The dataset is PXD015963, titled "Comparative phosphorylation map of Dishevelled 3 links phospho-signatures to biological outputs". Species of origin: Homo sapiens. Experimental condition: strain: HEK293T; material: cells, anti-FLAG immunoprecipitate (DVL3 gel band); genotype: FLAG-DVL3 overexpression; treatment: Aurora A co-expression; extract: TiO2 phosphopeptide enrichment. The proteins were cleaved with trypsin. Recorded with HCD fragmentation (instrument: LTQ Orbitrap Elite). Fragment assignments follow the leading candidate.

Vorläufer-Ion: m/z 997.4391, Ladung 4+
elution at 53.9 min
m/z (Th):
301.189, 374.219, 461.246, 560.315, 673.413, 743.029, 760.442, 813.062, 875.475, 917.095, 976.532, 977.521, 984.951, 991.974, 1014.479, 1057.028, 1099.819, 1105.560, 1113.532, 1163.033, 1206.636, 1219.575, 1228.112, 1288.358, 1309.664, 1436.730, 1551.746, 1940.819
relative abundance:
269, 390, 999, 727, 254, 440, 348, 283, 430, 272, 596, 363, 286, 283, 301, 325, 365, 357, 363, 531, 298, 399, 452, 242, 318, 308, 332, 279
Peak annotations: 374.219 -> y3; 461.246 -> y4; 560.315 -> y5; 673.413 -> y6; 760.442 -> y7; 875.475 -> y8; 976.532 -> y9; 991.974 -> b21-98^2; 1105.560 -> y10; 1113.532 -> b23-98^2; 1309.664 -> b13
Match: TGGIGDSRPPSFHPHAGGGS(+79.97)QENLDNDTETDSLVSAQR
Confidence in the match: outside chance
Also possible: TGGIGDS(+79.97)RPPSFHPHAGGGSQENLDNDTETDSLVSAQR - outside chance; TGGIGDSRPPS(+79.97)FHPHAGGGSQENLDNDTETDSLVSAQR - outside chance; T(+79.97)GGIGDSRPPSFHPHAGGGSQENLDNDTETDSLVSAQR - outside chance